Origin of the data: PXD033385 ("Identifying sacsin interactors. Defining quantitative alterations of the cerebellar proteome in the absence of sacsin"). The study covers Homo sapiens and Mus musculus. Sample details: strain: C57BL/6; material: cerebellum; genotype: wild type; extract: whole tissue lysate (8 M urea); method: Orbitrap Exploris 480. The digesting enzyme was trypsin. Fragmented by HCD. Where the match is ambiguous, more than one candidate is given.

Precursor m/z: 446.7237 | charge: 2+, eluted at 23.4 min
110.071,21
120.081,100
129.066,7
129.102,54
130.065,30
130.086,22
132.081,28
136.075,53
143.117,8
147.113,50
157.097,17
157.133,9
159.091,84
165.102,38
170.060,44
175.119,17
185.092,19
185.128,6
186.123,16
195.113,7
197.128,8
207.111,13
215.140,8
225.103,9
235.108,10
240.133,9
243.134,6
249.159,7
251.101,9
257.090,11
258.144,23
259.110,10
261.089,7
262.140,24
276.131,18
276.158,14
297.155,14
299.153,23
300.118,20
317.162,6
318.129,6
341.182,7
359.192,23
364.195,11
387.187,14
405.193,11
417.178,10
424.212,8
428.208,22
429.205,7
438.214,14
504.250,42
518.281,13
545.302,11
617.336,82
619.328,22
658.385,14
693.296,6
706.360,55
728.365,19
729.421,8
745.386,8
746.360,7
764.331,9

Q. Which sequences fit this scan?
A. WSTLEEK
Match confidence: 0.99

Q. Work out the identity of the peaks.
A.
- y1-H2O, 129.102
- y1-NH3, 130.086
- y1, 147.113
- immonium W, 159.091
- y2-H2O, 258.144
- y2, 276.158
- y3-H2O, 387.187
- y3, 405.193
- precursor-NH3^2, 438.214
- y4, 518.281
- y5, 619.328
- y6, 706.360

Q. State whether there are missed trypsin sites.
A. Missed sites: 0.

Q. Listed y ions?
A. y1, y2, y3, y4, y5 and y6.

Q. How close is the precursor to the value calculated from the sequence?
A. The calculated m/z comes out at 446.7242, for an error of -1.1 ppm.